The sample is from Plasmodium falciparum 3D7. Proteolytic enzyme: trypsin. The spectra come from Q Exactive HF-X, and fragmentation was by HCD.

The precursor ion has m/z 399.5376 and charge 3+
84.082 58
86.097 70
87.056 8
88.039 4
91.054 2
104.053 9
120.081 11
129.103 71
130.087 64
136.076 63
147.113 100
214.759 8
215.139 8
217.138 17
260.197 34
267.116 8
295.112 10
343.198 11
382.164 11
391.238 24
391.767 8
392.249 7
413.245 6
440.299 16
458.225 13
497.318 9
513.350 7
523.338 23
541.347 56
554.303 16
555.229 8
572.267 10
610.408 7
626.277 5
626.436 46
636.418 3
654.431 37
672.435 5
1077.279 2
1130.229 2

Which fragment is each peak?
84.082 (K-NH3 immonium), 86.097 (L/I immonium), 87.056 (N immonium), 88.039 (D immonium), 104.053 (M immonium), 129.103 (y1-H2O), 130.087 (y1-NH3), 136.076 (Y immonium), 147.113 (y1), 260.197 (y2), 267.116 (int YM-CO), 295.112 (int YM), 343.198 (b3), 391.238 (y3), 458.225 (b4), 554.303 (y4), 572.267 (b5), 626.277 (b6-NH3)

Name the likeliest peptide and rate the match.
KDVDNAYMIK
ID confidence: very high

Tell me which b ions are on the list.
b3, b4 and b5.

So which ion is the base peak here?
Assignment for m/z 147.113: y1, i.e. the last residue (K), charge 1+.